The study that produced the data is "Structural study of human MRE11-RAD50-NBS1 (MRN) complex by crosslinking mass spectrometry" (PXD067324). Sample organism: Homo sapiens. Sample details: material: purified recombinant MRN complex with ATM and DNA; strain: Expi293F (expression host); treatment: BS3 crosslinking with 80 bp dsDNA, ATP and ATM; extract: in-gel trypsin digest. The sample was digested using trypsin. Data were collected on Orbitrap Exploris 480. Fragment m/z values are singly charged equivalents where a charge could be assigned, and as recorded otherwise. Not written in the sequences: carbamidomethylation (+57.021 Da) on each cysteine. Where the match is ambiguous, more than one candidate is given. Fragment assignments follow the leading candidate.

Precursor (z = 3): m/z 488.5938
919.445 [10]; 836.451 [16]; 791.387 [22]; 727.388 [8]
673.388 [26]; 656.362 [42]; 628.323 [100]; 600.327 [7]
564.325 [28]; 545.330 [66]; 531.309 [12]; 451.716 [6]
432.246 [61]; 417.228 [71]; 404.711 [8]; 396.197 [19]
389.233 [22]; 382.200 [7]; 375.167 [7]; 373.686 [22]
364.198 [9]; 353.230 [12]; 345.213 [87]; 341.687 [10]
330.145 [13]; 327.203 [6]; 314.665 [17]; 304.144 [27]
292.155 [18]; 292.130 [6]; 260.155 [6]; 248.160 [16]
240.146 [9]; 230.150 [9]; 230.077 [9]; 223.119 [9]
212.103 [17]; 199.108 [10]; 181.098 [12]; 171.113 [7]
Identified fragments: y_2 = 248.160, y_3 = 345.213, y_4 = 432.246, y_5 = 545.330, y_6 = 673.388, y_7 = 836.451, b_2 = 304.144, b_3 = 417.228, b_5 = 628.323, b_5++ = 314.665, b_6 = 791.387, b_6++ = 396.197, b_7 = 919.445, y_2-H2O = 230.150, y_3-H2O = 327.203, y_6-NH3 = 656.362, b_2-CH4SO = 240.146, b_3-CH4SO = 353.230, b_5-CH4SO = 564.325, b_6-CH4SO = 727.388, b_7-NH3++ = 451.716, a_3 = 389.233, a_5 = 600.327, internal PT-CO = 171.113, internal PT-H2O = 181.098, internal PT = 199.108, internal PN = 212.103, internal YQ = 292.130, internal PNY = 375.167
Best candidate: M(+15.99)RIPNYQLSPTK
Confidence: 99%
Close rivals: n/a
Monoisotopic mass: 1462.7602 Da
Matched intensity: 86%
From protein: Nibrin (NBN, O60934)
Neutral mass: 1462.760 Da